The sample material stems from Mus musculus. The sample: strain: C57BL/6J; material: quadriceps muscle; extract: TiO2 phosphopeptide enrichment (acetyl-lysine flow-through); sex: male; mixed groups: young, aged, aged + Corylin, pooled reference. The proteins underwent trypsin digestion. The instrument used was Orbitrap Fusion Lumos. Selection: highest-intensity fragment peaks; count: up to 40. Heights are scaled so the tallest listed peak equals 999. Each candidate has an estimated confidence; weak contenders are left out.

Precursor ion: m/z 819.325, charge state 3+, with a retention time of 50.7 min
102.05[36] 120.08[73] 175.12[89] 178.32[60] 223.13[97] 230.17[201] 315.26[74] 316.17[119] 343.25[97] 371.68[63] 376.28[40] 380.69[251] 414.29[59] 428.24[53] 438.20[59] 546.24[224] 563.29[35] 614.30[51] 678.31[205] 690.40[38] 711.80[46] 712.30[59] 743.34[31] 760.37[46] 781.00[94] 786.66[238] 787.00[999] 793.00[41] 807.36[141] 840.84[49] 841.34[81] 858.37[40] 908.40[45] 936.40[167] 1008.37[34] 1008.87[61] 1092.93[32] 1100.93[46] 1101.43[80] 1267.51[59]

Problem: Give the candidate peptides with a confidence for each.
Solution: [TMT6plex]-IAC[Methylthio]DEEFS[Phospho]DSEDEGEGGRR
Posterior probability: 0.98

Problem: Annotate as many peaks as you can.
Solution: 102.05 = E immonium; 120.08 = F immonium; 175.12 = y(1); 223.13 = y(4)++; 230.17 = whole tag; 315.26 = a(1); 316.17 = y(6)++; 343.25 = b(1); 371.68 = y(7)-H2O++; 380.69 = y(7)++; 414.29 = b(2); 428.24 = y(4)-NH3; 438.20 = y(8)++; 546.24 = y(10)++; 563.29 = b(3); 614.30 = y(6)-NH3; 678.31 = b(4); 711.80 = y(13)-H3PO4++; 712.30 = y(13)-H3PO4++ M+1; 743.34 = y(7)-NH3; 760.37 = y(7); 786.66 = precursor-H3PO4+++; 807.36 = b(5); 840.84 = y(15)-H3PO4++; 841.34 = y(15)-H3PO4++ M+1; 858.37 = y(8)-NH3; 908.40 = a(6); 936.40 = b(6); 1008.37 = y(18)-H3PO4++; 1008.87 = y(18)-H3PO4++ M+1; 1267.51 = b(9)-H3PO4

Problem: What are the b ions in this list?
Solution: b1, b2, b3, b4, b5 and b6.

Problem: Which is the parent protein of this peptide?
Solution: Histone deacetylase 2 (Hdac2, P70288), residues 415 to 433.